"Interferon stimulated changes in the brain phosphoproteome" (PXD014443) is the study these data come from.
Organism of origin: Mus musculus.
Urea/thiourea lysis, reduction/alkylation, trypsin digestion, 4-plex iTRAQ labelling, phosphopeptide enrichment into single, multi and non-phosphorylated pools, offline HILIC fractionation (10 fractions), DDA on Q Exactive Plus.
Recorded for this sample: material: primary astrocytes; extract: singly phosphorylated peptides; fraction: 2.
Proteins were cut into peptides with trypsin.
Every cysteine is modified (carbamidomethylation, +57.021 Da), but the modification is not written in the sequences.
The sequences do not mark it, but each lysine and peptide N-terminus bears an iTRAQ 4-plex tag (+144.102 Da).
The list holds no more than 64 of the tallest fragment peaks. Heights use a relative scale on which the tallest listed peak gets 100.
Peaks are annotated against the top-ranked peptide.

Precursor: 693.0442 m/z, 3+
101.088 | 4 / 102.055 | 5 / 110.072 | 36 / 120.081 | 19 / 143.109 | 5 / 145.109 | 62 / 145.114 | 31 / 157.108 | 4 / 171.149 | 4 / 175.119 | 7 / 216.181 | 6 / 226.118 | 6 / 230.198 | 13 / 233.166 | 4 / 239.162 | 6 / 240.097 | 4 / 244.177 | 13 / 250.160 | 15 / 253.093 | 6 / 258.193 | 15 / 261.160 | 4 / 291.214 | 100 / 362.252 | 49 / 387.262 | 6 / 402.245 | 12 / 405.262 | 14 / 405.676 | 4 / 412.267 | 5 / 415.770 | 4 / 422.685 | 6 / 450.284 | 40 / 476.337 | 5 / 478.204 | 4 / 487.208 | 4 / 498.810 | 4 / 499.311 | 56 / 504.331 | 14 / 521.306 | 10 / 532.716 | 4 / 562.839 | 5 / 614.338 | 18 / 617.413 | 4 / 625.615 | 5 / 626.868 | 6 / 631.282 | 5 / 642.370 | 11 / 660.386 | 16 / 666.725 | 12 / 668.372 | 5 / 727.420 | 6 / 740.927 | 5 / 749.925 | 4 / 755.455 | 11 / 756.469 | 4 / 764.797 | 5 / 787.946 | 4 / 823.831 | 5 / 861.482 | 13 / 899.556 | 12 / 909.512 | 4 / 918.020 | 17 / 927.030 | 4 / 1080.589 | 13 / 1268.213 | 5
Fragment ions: 110.072: imm. H, 120.081: imm. F, 145.109: intact tag, 226.118: internal-PQ, 230.198: a1, 250.160: y3²⁺, 253.093: internal-DH, 258.193: b1, 291.214: y1, 362.252: y2, 387.262: b5²⁺, 405.262: b2, 415.770: b6²⁺, 450.284: b7-H3PO4²⁺, 476.337: a3, 498.810: b8-H3PO4²⁺, 499.311: y3, 504.331: b3, 562.839: b9-H3PO4²⁺, 614.338: y4, 617.413: b4, 626.868: b10-H3PO4²⁺, 660.386: parent-H3PO4³⁺, 727.420: y5, 740.927: b12-H3PO4²⁺, 787.946: y13-H3PO4²⁺, 861.482: y14-H3PO4²⁺, 899.556: b7-H3PO4, 1080.589: y8
Top hit: LFVIRGS[Phospho]PQQIDHAK
Confidence: very strong
PTMs: phosphorylation on S7 | Calculated monoisotopic mass: 2076.1125 Da | Precursor mass error: -0.8 ppm | Intensity explained: 70% | Source protein: Far upstream element-binding protein 2 (Khsrp, Q3U0V1) | Residues: 475-489 | Taxon: Mus musculus | Precursor neutral mass: 2076.111 Da | Residues whose order the peaks leave open: P8-Q10